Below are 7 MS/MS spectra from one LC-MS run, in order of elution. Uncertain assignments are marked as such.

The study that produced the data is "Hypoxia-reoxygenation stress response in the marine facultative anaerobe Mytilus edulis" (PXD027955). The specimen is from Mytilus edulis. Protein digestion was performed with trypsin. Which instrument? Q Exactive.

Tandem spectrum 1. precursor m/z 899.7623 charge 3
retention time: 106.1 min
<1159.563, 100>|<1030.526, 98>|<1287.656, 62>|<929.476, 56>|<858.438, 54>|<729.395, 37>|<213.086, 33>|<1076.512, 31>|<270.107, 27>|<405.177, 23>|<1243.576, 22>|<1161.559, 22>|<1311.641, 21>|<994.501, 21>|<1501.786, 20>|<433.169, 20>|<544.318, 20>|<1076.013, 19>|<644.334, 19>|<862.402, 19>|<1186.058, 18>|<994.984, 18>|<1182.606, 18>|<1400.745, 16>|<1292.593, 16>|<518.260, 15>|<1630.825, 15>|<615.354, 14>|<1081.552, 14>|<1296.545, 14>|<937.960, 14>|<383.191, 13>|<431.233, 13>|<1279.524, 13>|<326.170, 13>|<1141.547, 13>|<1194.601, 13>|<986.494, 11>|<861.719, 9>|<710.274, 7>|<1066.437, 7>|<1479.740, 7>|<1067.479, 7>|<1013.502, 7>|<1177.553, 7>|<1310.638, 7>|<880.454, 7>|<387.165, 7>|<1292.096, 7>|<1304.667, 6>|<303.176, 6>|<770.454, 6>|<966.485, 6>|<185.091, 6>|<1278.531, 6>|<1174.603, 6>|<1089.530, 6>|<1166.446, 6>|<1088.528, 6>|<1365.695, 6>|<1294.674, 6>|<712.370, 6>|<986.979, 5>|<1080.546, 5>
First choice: LPDGYYNNEETLKETAENALQQR with an M+1 precursor
Estimated probability: 95%
Intensity explained: 73%
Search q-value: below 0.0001
Source protein: Large ribosomal subunit protein mL46 (MEDL_8385, A0A8S3QBV8)
Protein's organism: Mytilus edulis
Peak annotations:
<1159.563, 100> y10|<1030.526, 98> y9|<1287.656, 62> y11|<929.476, 56> y8|<858.438, 54> y7|<729.395, 37> y6|<213.086, 33> int. PD|<1076.512, 31> y18 2+ M+1|<270.107, 27> int. PDG|<405.177, 23> none|<1243.576, 22> y21 2+|<1161.559, 22> none|<1311.641, 21> none|<994.501, 21> none|<1501.786, 20> y13|<433.169, 20> int. PDGY|<544.318, 20> y4|<1076.013, 19> y18 2+|<644.334, 19> y11 2+|<862.402, 19> none|<1186.058, 18> y20 2+|<994.984, 18> none|<1182.606, 18> none|<1400.745, 16> y12|<1292.593, 16> y22 2+ M+1|<518.260, 15> none|<1630.825, 15> y14|<615.354, 14> y5|<1081.552, 14> none|<1296.545, 14> b11|<937.960, 14> none|<383.191, 13> b4|<431.233, 13> y3|<1279.524, 13> b11-H2O M+1|<326.170, 13> b3|<1141.547, 13> y10-H2O|<1194.601, 13> none|<986.494, 11> none|<861.719, 9> none|<710.274, 7> int. PDGYYN|<1066.437, 7> b9|<1479.740, 7> none|<1067.479, 7> none|<1013.502, 7> y9-NH3|<1177.553, 7> y20-NH3 2+|<1310.638, 7> none|<880.454, 7> none|<387.165, 7> none|<1292.096, 7> y22 2+|<1304.667, 6> none|<303.176, 6> y2|<770.454, 6> none|<966.485, 6> none|<185.091, 6> int. PD-CO|<1278.531, 6> b11-H2O|<1174.603, 6> none|<1089.530, 6> none|<1166.446, 6> none|<1088.528, 6> none|<1365.695, 6> none|<1294.674, 6> none|<712.370, 6> y6-NH3|<986.979, 5> none|<1080.546, 5> none

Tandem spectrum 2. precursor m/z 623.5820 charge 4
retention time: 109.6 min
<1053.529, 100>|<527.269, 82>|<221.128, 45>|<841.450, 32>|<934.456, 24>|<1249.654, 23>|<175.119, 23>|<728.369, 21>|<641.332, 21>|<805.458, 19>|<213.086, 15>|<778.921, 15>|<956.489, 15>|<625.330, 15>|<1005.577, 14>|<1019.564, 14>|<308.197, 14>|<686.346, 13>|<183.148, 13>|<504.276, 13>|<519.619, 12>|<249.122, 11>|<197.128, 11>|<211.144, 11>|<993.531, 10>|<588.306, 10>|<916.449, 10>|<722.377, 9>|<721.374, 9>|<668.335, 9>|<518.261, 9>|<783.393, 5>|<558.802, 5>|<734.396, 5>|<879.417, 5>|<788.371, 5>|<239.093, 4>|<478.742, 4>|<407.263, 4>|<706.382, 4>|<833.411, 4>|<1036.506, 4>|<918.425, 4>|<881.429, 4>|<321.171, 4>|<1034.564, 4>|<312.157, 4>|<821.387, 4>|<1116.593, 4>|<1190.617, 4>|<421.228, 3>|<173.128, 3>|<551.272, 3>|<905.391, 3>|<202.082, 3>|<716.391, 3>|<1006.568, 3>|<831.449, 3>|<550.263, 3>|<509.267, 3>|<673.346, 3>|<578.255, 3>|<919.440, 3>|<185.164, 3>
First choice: TFSNQDKLPPLPVPDLSHTLDR with an M+1 precursor
Estimated probability: 99%
Intensity explained: 76%
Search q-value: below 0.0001
Peak annotations:
<1053.529, 100> y9|<527.269, 82> y9 2+|<221.128, 45> a2|<841.450, 32> y7|<934.456, 24> b8|<1249.654, 23> y11|<175.119, 23> y1|<728.369, 21> y6|<641.332, 21> y5|<805.458, 19> none|<213.086, 15> int. PD|<778.921, 15> y14 2+|<956.489, 15> y8|<625.330, 15> y11 2+|<1005.577, 14> none|<1019.564, 14> none|<308.197, 14> int. LPP|<686.346, 13> none|<183.148, 13> int. LP-CO|<504.276, 13> y4|<519.619, 12> y14 3+|<249.122, 11> b2|<197.128, 11> int. PV|<211.144, 11> int. LP|<993.531, 10> none|<588.306, 10> none|<916.449, 10> b8-H2O|<722.377, 9> none|<721.374, 9> none|<668.335, 9> none|<518.261, 9> y9-H2O 2+|<783.393, 5> none|<558.802, 5> none|<734.396, 5> b20 3+|<879.417, 5> none|<788.371, 5> none|<239.093, 4> none|<478.742, 4> y8 2+|<407.263, 4> int. PLPV|<706.382, 4> none|<833.411, 4> none|<1036.506, 4> y9-NH3|<918.425, 4> none|<881.429, 4> none|<321.171, 4> y5 2+|<1034.564, 4> none|<312.157, 4> int. VPD|<821.387, 4> b7|<1116.593, 4> none|<1190.617, 4> none|<421.228, 3> y7 2+|<173.128, 3> none|<551.272, 3> a5 M+1|<905.391, 3> none|<202.082, 3> int. SN|<716.391, 3> none|<1006.568, 3> none|<831.449, 3> none|<550.263, 3> a5|<509.267, 3> none|<673.346, 3> y12-NH3 2+|<578.255, 3> b5|<919.440, 3> none|<185.164, 3> none

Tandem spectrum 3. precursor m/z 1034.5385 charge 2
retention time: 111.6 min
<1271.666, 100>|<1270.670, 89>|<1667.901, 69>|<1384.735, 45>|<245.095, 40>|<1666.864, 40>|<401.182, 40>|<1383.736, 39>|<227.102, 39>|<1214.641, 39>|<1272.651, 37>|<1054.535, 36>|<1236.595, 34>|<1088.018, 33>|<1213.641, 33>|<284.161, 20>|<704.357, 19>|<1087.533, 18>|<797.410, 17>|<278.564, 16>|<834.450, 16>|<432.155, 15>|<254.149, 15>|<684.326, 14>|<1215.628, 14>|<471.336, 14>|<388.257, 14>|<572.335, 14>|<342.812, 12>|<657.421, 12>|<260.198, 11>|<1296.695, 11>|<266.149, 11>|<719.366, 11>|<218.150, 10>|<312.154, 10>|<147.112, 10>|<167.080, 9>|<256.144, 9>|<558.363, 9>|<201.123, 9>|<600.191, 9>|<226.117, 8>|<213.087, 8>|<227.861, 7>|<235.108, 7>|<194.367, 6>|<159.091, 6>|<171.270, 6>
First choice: VGPM[+15.9949]PWLGPQTDAAIEGLAK with an M+1 precursor
Estimated probability: 90%
Intensity explained: 47%
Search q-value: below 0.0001
Source protein: Ferrochelatase (MEDL_32829, A0A8S3SDX5)
Protein's organism: Mytilus edulis
Peak annotations:
<1271.666, 100> y13 M+1|<1270.670, 89> y13|<1667.901, 69> none|<1384.735, 45> y14 M+1|<245.095, 40> none|<1666.864, 40> y16|<401.182, 40> b4|<1383.736, 39> y14|<227.102, 39> none|<1214.641, 39> y12 M+1|<1272.651, 37> none|<1054.535, 36> none|<1236.595, 34> none|<1088.018, 33> none|<1213.641, 33> y12|<284.161, 20> none|<704.357, 19> none|<1087.533, 18> none|<797.410, 17> b7|<278.564, 16> none|<834.450, 16> none|<432.155, 15> none|<254.149, 15> b3|<684.326, 14> b6|<1215.628, 14> none|<471.336, 14> none|<388.257, 14> y4|<572.335, 14> none|<342.812, 12> none|<657.421, 12> none|<260.198, 11> none|<1296.695, 11> none|<266.149, 11> none|<719.366, 11> none|<218.150, 10> y2|<312.154, 10> none|<147.112, 10> y1|<167.080, 9> none|<256.144, 9> none|<558.363, 9> none|<201.123, 9> y2-NH3|<600.191, 9> none|<226.117, 8> none|<213.087, 8> none|<227.861, 7> none|<235.108, 7> none|<194.367, 6> none|<159.091, 6> immonium W|<171.270, 6> none

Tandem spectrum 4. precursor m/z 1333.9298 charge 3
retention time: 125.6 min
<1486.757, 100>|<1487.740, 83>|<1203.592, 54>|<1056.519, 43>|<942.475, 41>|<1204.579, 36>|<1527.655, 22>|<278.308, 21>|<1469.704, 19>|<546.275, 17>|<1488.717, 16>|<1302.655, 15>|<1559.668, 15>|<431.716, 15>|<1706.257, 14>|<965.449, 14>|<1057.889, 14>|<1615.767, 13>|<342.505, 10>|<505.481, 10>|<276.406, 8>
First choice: FLLSEYEGSTNDLHTWNDM[+15.9949]N[+0.9840]EPSVFNGPEISFHR
Estimated probability: 35%
Runners-up: FLLSEYEGSTNDLHTWN[+0.9840]DM[+15.9949]NEPSVFNGPEISFHR [25%]; FLLSEYEGSTN[+0.9840]DLHTWNDM[+15.9949]NEPSVFNGPEISFHR [25%]
Source protein: Glucosidase II subunit alpha (MEDL_10364, A0A8S3QER1)
Protein's organism: Mytilus edulis
Peak annotations for the leading candidate:
<1486.757, 100> y13|<1487.740, 83> none|<1203.592, 54> y10|<1056.519, 43> y9|<942.475, 41> y8|<1204.579, 36> none|<1527.655, 22> none|<278.308, 21> none|<1469.704, 19> b13|<546.275, 17> y4|<1488.717, 16> none|<1302.655, 15> y11|<1559.668, 15> y27 2+|<431.716, 15> none|<1706.257, 14> none|<965.449, 14> none|<1057.889, 14> none|<1615.767, 13> y14|<342.505, 10> none|<505.481, 10> none|<276.406, 8> none

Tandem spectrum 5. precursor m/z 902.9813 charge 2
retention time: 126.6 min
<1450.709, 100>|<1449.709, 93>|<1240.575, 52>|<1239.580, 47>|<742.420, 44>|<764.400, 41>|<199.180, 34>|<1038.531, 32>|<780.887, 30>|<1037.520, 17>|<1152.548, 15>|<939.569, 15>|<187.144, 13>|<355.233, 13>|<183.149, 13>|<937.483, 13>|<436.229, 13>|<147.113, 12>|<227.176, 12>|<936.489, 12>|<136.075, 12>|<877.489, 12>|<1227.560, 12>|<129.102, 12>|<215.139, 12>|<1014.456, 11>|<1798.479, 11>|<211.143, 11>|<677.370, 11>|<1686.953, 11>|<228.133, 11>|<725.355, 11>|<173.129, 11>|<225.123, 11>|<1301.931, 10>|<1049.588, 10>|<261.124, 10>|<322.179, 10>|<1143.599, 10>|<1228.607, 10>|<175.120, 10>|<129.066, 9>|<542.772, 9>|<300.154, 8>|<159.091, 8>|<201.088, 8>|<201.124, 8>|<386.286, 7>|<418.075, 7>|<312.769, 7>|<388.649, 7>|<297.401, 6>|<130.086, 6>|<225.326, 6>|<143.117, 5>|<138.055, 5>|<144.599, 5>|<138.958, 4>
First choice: LLQPLSDC[+57.0215]ISAAVNFR with an M+1 precursor
Estimated probability: 99%
Intensity explained: 56%
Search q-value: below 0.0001
Source protein: CAP1_2 (MEDL_35363, A0A8S3SJS5)
Protein's organism: Mytilus edulis
Peak annotations:
<1450.709, 100> y13 M+1|<1449.709, 93> y13|<1240.575, 52> y11 M+1|<1239.580, 47> y11|<742.420, 44> none|<764.400, 41> y7|<199.180, 34> a2|<1038.531, 32> y9 M+1|<780.887, 30> y14-NH3 2+|<1037.520, 17> y9|<1152.548, 15> y10|<939.569, 15> none|<187.144, 13> none|<355.233, 13> b3|<183.149, 13> none|<937.483, 13> none|<436.229, 13> y3|<147.113, 12> none|<227.176, 12> b2|<936.489, 12> none|<136.075, 12> none|<877.489, 12> y8|<1227.560, 12> none|<129.102, 12> none|<215.139, 12> none|<1014.456, 11> none|<1798.479, 11> none|<211.143, 11> none|<677.370, 11> y6|<1686.953, 11> none|<228.133, 11> none|<725.355, 11> y13 2+|<173.129, 11> none|<225.123, 11> none|<1301.931, 10> none|<1049.588, 10> none|<261.124, 10> none|<322.179, 10> none|<1143.599, 10> none|<1228.607, 10> none|<175.120, 10> y1|<129.066, 9> none|<542.772, 9> none|<300.154, 8> none|<159.091, 8> none|<201.088, 8> none|<201.124, 8> none|<386.286, 7> none|<418.075, 7> none|<312.769, 7> none|<388.649, 7> none|<297.401, 6> none|<130.086, 6> none|<225.326, 6> none|<143.117, 5> none|<138.055, 5> none|<144.599, 5> none|<138.958, 4> none

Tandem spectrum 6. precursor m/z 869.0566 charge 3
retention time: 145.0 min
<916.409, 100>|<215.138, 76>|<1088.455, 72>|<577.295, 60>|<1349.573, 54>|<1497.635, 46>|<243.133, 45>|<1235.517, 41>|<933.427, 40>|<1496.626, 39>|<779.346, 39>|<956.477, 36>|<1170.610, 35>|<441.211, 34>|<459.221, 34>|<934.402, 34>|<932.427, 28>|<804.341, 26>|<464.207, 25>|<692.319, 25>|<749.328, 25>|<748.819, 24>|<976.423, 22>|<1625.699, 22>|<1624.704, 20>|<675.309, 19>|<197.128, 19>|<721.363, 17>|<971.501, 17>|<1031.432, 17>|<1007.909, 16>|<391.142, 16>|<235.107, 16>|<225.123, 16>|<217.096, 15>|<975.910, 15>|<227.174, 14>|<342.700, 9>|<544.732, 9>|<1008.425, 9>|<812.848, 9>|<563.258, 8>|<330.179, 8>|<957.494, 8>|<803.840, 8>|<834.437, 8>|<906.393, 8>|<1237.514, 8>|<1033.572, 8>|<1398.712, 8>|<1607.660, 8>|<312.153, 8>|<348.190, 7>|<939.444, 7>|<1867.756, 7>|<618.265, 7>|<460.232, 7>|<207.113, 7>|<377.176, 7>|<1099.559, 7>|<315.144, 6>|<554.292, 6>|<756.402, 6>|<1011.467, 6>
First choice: ELFSIM[+15.9949]GWQFNFGDHSDLSSDR with an M+1 precursor
Estimated probability: 99%
Intensity explained: 69%
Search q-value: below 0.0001
Source protein: GPR139 (MEDL_64786, A0A8S3VDY2)
Protein's organism: Mytilus edulis
Peak annotations:
<916.409, 100> y8|<215.138, 76> a2|<1088.455, 72> y10|<577.295, 60> y5|<1349.573, 54> y12|<1497.635, 46> y13 M+1|<243.133, 45> b2|<1235.517, 41> y11|<933.427, 40> none|<1496.626, 39> y13|<779.346, 39> y7|<956.477, 36> none|<1170.610, 35> none|<441.211, 34> none|<459.221, 34> b4-H2O|<934.402, 34> y16 2+|<932.427, 28> none|<804.341, 26> y14-NH3 2+|<464.207, 25> y4|<692.319, 25> y6|<749.328, 25> none|<748.819, 24> y13 2+|<976.423, 22> none|<1625.699, 22> y14 M+1|<1624.704, 20> y14|<675.309, 19> none|<197.128, 19> none|<721.363, 17> none|<971.501, 17> none|<1031.432, 17> y9|<1007.909, 16> y17 2+|<391.142, 16> int. M[+15.9949]GW|<235.107, 16> int. FS|<225.123, 16> b2-H2O|<217.096, 15> int. FS-H2O|<975.910, 15> y17-CH4SO 2+|<227.174, 14> none|<342.700, 9> none|<544.732, 9> y10 2+|<1008.425, 9> none|<812.848, 9> y14 2+|<563.258, 8> none|<330.179, 8> int. LFS-H2O|<957.494, 8> none|<803.840, 8> y14-H2O 2+|<834.437, 8> none|<906.393, 8> none|<1237.514, 8> none|<1033.572, 8> none|<1398.712, 8> none|<1607.660, 8> y14-NH3|<312.153, 8> none|<348.190, 7> int. LFS|<939.444, 7> none|<1867.756, 7> none|<618.265, 7> y11 2+|<460.232, 7> none|<207.113, 7> int. FS-CO|<377.176, 7> y3|<1099.559, 7> none|<315.144, 6> int. WQ|<554.292, 6> none|<756.402, 6> none|<1011.467, 6> none

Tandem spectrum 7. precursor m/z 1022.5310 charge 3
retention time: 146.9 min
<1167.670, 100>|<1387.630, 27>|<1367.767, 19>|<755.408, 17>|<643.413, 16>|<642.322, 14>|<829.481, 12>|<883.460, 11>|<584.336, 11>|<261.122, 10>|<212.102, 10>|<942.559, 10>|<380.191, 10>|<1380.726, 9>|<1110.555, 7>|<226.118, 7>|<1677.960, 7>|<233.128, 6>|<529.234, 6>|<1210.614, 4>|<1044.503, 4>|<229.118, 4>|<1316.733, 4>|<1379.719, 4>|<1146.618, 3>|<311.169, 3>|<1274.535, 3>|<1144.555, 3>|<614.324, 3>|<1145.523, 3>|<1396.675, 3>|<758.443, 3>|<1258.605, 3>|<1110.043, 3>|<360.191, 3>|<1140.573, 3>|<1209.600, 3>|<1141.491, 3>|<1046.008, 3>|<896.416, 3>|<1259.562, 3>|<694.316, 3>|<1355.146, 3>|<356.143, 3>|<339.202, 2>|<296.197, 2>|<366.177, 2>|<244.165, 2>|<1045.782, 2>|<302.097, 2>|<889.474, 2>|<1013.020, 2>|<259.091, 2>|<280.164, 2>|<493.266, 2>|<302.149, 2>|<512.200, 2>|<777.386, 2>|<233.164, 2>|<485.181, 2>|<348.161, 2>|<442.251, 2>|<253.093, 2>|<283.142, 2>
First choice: HLDYLIQC[+57.0215]TNEPNVSIPQLADLLIER with an M+1 precursor
Estimated probability: 98%
Intensity explained: 69%
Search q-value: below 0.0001
Source protein: PICALM (MEDL_50572, A0A8S3U662)
Protein's organism: Mytilus edulis
Peak annotations:
<1167.670, 100> y10|<1387.630, 27> b11|<1367.767, 19> y12|<755.408, 17> b6|<643.413, 16> y5|<642.322, 14> b5|<829.481, 12> y7|<883.460, 11> b7|<584.336, 11> y10 2+|<261.122, 10> none|<212.102, 10> int. PN|<942.559, 10> y8|<380.191, 10> none|<1380.726, 9> none|<1110.555, 7> none|<226.118, 7> int. PQ|<1677.960, 7> y15|<233.128, 6> none|<529.234, 6> b4|<1210.614, 4> none|<1044.503, 4> none|<229.118, 4> int. LD|<1316.733, 4> none|<1379.719, 4> none|<1146.618, 3> none|<311.169, 3> int. PNV|<1274.535, 3> none|<1144.555, 3> b9|<614.324, 3> none|<1145.523, 3> none|<1396.675, 3> none|<758.443, 3> y6|<1258.605, 3> b10|<1110.043, 3> b19-NH3 2+|<360.191, 3> none|<1140.573, 3> none|<1209.600, 3> none|<1141.491, 3> none|<1046.008, 3> none|<896.416, 3> none|<1259.562, 3> none|<694.316, 3> b11 2+|<1355.146, 3> none|<356.143, 3> none|<339.202, 2> int. IPQ|<296.197, 2> none|<366.177, 2> b3|<244.165, 2> none|<1045.782, 2> none|<302.097, 2> none|<889.474, 2> none|<1013.020, 2> none|<259.091, 2> none|<280.164, 2> none|<493.266, 2> none|<302.149, 2> none|<512.200, 2> none|<777.386, 2> none|<233.164, 2> none|<485.181, 2> none|<348.161, 2> b3-H2O|<442.251, 2> none|<253.093, 2> none|<283.142, 2> none